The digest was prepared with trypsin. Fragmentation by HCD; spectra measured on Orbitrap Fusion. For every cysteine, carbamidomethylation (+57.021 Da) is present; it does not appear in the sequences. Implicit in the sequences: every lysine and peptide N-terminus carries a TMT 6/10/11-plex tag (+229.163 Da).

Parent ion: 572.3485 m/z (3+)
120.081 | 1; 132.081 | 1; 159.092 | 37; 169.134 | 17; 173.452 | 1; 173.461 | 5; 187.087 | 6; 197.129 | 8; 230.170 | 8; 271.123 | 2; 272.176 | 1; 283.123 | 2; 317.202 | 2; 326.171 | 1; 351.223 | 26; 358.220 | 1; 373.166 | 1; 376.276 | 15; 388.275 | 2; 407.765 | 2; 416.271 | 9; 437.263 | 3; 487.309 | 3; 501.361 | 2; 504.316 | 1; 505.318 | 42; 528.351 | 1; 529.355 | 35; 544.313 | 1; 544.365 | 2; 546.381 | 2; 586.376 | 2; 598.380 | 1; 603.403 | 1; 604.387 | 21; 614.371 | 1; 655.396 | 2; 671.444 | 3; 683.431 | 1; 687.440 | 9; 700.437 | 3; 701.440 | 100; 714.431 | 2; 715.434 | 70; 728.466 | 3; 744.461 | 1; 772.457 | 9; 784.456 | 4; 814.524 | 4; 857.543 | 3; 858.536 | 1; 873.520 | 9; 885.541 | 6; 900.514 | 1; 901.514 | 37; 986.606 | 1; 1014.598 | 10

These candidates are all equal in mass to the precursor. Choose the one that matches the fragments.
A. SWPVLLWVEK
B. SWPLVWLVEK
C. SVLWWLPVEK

Option C: SVLWWLPVEK. A count of matched b and y ions gives 4 for A, 4 for B and 13 for C.

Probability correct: 99%
Matched peaks:
y1	376.28
y2	505.32
y3	604.39
y4	701.44
y4++	351.22
y5	814.52
y5++	407.77
b1	317.20
b2	416.27
b3	529.36
b4	715.43
b5	901.51
b6	1014.60
y2-H2O	487.31
y3-H2O	586.38
y4-H2O	683.43
a2	388.28
a3	501.36
a4	687.44
a5	873.52
a6	986.61
internal-PV-CO	169.13
internal-PV	197.13
internal-PVE	326.17
internal-WW	373.17
immonium W	159.09
tag ion	230.17